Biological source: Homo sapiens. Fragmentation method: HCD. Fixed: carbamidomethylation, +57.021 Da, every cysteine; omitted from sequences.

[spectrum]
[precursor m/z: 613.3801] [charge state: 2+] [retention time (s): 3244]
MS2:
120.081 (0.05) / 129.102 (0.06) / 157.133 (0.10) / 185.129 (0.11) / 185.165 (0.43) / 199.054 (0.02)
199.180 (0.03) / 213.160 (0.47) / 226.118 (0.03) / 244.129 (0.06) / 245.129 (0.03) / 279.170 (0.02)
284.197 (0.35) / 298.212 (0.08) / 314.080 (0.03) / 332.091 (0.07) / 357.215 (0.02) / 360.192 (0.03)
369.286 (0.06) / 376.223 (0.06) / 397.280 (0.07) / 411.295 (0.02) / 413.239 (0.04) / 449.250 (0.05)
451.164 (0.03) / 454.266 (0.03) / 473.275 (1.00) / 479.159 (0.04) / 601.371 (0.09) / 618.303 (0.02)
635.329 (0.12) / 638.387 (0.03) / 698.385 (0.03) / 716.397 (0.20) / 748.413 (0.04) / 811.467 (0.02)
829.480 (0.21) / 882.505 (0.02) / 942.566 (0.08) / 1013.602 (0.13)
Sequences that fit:
1) VLALLDKPPFL, very high
Theoretical neutral mass: 1224.7482 Da
Matched intensity: 86%
Cleavages seen: 8 of 10
Neutral mass: 1224.746 Da
Order not fixed by the main ion series: V1-L2, F10-L11
Assignments: 279.170 [y2], 376.223 [y3], 473.275 [y4], 601.371 [y5], 716.397 [y6], 829.480 [y7], 942.566 [y8], 1013.602 [y9], 213.160 [b2], 284.197 [b3], 397.280 [b4], 698.385 [y6-H2O], 811.467 [y7-H2O], 185.165 [a2], 369.286 [a4], 157.133 [internal LA-CO], 185.129 [internal LA], 244.129 [internal DK], 245.129 [internal PF], 298.212 [internal LAL], 357.215 [internal LDK], 411.295 [internal LALL], 413.239 [internal ALLD], 454.266 [internal LDKP], 120.081 [imm. F]